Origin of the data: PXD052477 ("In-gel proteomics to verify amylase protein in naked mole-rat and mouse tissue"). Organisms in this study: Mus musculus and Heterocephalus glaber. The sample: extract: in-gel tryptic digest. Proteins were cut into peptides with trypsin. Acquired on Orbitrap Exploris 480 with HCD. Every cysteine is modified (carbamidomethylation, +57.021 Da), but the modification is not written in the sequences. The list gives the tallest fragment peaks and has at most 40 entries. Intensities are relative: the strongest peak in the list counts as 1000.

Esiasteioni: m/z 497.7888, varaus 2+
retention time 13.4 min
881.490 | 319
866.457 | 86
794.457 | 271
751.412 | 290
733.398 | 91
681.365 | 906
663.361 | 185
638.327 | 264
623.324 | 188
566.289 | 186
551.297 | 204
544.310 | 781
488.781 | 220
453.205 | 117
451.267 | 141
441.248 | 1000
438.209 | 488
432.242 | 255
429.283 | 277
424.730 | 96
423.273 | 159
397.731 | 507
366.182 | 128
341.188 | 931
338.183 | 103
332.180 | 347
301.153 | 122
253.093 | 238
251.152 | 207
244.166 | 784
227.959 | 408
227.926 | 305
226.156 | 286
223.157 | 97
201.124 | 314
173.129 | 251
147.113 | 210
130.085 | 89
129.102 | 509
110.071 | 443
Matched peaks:
110.07 immonium H
129.10 y1-H2O
130.09 y1-NH3
147.11 y1
173.13 a2
201.12 b2
223.16 internal LH-CO
226.16 y2-H2O
244.17 y2
251.15 internal LH
253.09 internal HD
301.15 internal DGK
332.18 y6-H2O^2
338.18 internal SLH
341.19 y6^2
397.73 y7^2
423.27 a4
424.73 b8^2
429.28 y4
432.24 y8-H2O^2
438.21 internal HDGK
441.25 y8^2
451.27 b4
488.78 parent-H2O^2
544.31 y5
566.29 b5
623.32 b6
663.36 y6-H2O
681.37 y6
733.40 b7-H2O
751.41 b7
794.46 y7
881.49 y8
Sequence: LSLHDGKPK
ID confidence: 0.99
Mods: none
Molecular formula: C44H75N13O13
Monoisotopic mass: 993.5607 Da
Precursor error: +2.3 ppm
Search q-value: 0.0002
Source protein: Glycine N-acyltransferase-like protein (LOC101711412, G5AP41)
Protein positions: 152-160
Species: Heterocephalus glaber
Neutral mass: 993.563 Da
Order taken from the database: none